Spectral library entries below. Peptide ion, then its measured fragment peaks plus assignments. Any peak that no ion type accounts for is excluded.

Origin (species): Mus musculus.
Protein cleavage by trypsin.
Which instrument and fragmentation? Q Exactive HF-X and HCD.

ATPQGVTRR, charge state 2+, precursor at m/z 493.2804
70.066	176	imm(P)
72.081	21	imm(V)
74.061	28	imm(T)
84.045	19	imm(Q-NH3)
112.087	105	imm(R-NH3)
145.097	134	a2
173.092	125	b2
175.119	284	y1
226.119	100	int. PQ
398.230	32	y7-H2O^2+
398.725	263	y7-NH3^2+
407.238	999	y7^2+
571.333	55	y5-NH3
588.357	51	y5
699.387	29	y6-NH3
716.416	14	y6
796.440	44	y7-NH3
811.436	32	b8
813.465	53	y7
Confidence: confident

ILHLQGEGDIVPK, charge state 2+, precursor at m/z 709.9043
110.072	482	imm(H)
129.102	930	y1-H2O
147.113	172	y1
226.155	162	y2-H2O
244.166	999	y2
251.151	107	int. LH
343.233	48	y3
364.234	293	b3
477.318	71	b4
596.820	149	y11^2+
605.379	53	b5
814.426	56	y8
942.490	44	y9
963.489	133	b9
1055.575	59	y10
1076.572	111	b10
1175.642	101	b11
Confidence: confident

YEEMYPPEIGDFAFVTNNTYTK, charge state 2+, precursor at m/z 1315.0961
195.112	33	int. PP
248.160	67	y2
259.091	55	int. EE
261.090	57	int. EM
265.118	80	a2
293.113	235	b2
324.155	124	int. PPE
411.223	55	y3
422.155	480	b3
424.153	54	int. EMY
437.239	146	int. PPEI
525.199	62	a4
553.195	188	b4
609.289	122	y5-NH3
626.314	48	y5
688.264	87	a5
716.253	46	b5
740.357	61	y6
813.304	29	b6
841.404	184	y7
940.465	117	y8
948.953	82	y17-NH3^2+
957.468	999	y17^2+
1087.539	111	y9
1152.497	26	b9
1158.587	78	y10
1305.646	151	y11
1402.649	31	y12-H2O
1420.666	36	y12
1477.697	228	y13
1590.762	107	y14
1719.835	45	y15
1816.879	164	y16
1913.939	767	y17
Confidence: confident

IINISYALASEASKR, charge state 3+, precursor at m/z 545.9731
136.076	425	imm(Y)
175.119	457	y1
199.181	999	a2
200.140	692	int. IN-CO
223.108	139	int. SY-CO
227.175	281	b2
228.135	457	int. IN
251.101	148	int. SY
297.156	204	int. NIS-H2O
303.215	42	y2
315.167	114	int. NIS
322.140	184	int. SYA
341.220	206	b3
461.285	145	y4
591.810	175	y11^2+
677.357	413	y6
705.374	107	y13^2+
748.394	632	y7
861.481	365	y8
932.516	345	y9
1095.577	186	y10
1182.613	391	y11
Confidence: confident

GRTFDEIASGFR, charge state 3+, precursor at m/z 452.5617
102.055	310	imm(E)
120.081	846	imm(F)
175.119	596	y1
305.160	76	y2-NH3
322.189	71	y2
379.207	261	y3
466.241	650	y4
537.278	982	y5
577.271	527	b5
678.316	169	a6
706.315	999	b6
819.402	134	b7
Confidence: confident